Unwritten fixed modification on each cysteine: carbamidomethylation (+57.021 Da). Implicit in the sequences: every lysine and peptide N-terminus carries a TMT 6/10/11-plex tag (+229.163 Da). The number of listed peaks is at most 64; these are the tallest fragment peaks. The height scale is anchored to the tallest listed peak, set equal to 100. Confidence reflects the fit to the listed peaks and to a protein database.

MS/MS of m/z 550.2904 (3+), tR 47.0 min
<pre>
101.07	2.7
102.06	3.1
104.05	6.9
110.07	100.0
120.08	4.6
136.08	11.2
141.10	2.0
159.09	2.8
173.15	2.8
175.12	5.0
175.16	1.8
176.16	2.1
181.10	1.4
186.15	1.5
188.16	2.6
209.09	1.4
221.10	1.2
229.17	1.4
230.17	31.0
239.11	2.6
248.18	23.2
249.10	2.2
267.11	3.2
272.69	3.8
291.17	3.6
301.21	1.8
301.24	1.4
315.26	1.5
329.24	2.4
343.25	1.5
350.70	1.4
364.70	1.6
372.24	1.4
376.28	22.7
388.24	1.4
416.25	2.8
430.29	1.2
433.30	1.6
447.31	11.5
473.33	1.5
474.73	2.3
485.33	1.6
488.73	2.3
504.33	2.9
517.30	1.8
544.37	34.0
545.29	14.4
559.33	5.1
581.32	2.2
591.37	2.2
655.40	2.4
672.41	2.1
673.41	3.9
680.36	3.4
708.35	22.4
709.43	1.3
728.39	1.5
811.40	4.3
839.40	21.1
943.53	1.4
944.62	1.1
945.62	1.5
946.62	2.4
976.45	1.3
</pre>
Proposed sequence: WEYMHEPAK
Confidence in the match: 0.99
Other contenders: none found
Molecular formula: C71[13C]8H115N15[15N]2O19S
Monoisotopic mass: 1647.8485 Da
Precursor mass error: +0.5 ppm
Matched intensity: 76%
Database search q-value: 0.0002
From protein: Oxygen-dependent coproporphyrinogen-III oxidase, mitochondrial (CPOX, I3IZW5)
Organism: Oreochromis niloticus
Order taken from the database: none
Fragment ions: 102.06 (immonium E); 104.05 (immonium M); 110.07 (immonium H); 136.08 (immonium Y); 159.09 (immonium W); 230.17 (cleaved tag); 239.11 (int. HE-28); 249.10 (int. HE-18); 267.11 (int. HE); 272.69 (y3^2+); 376.28 (y1); 416.25 (b1); 430.29 (y2-17); 447.31 (y2); 488.73 (b5^2+); 517.30 (a2); 544.37 (y3); 545.29 (b2); 655.40 (y4-18); 673.41 (y4); 680.36 (a3); 708.35 (b3); 811.40 (a4); 839.40 (b4); 976.45 (b5)

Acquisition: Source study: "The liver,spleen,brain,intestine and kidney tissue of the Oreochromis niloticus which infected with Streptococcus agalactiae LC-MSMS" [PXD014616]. The specimen is from Oreochromis niloticus niloticus. Conditions of this sample: fraction: 10. The protein sample was treated with trypsin for digestion. Spectra from Q Exactive, fragmentation method HCD.